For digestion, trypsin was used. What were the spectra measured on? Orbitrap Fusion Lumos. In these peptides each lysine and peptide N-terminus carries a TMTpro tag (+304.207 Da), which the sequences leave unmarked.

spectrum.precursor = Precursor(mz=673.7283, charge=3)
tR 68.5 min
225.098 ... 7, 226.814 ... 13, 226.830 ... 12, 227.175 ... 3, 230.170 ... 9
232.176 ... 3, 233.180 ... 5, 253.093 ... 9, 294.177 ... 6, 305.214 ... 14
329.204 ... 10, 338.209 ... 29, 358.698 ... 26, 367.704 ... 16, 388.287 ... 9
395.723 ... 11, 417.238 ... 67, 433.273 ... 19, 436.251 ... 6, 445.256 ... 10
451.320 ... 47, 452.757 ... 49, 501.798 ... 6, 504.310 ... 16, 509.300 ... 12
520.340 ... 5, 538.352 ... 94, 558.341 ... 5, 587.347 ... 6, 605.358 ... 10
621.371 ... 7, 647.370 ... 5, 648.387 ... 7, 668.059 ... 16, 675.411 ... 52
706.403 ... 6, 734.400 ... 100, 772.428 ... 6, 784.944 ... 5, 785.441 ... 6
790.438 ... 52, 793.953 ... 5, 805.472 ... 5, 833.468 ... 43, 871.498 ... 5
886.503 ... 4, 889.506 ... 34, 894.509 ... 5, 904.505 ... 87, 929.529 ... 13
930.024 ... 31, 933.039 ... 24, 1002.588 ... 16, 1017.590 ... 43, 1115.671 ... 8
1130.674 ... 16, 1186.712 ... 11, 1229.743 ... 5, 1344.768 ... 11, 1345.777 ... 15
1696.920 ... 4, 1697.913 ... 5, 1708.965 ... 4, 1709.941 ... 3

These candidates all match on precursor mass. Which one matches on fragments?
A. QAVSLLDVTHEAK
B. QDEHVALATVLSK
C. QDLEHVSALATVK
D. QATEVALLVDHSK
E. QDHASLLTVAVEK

It is D, QATEVALLVDHSK. Matched b and y ions by option: 8 for A, 5 for B, 6 for C, 24 for D and 4 for E.

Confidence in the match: high, 99%
Fragment annotation: 451.320 y1, 538.352 y2, 675.411 y3, 338.209 y3^2, 790.438 y4, 395.723 y4^2, 889.506 y5, 445.256 y5^2, 1002.588 y6, 501.798 y6^2, 1115.671 y7, 558.341 y7^2, 1186.712 y8, 793.953 y12^2, 433.273 b1, 504.310 b2, 605.358 b3, 734.400 b4, 833.468 b5, 904.505 b6, 1017.590 b7, 1130.674 b8, 1229.743 b9, 1344.768 b10, 520.340 y2-H2O, 329.204 y3-H2O^2, 772.428 y4-H2O, 871.498 y5-H2O, 436.251 y5-H2O^2, 785.441 y12-NH3^2, 587.347 b3-H2O, 886.503 b6-H2O, 706.403 a4, 805.472 a5, 668.059 precursor-NH3^3, 225.098 HS internal, 227.175 LL internal, 253.093 DH internal, 305.214 intact tag, 1345.777 b10 13C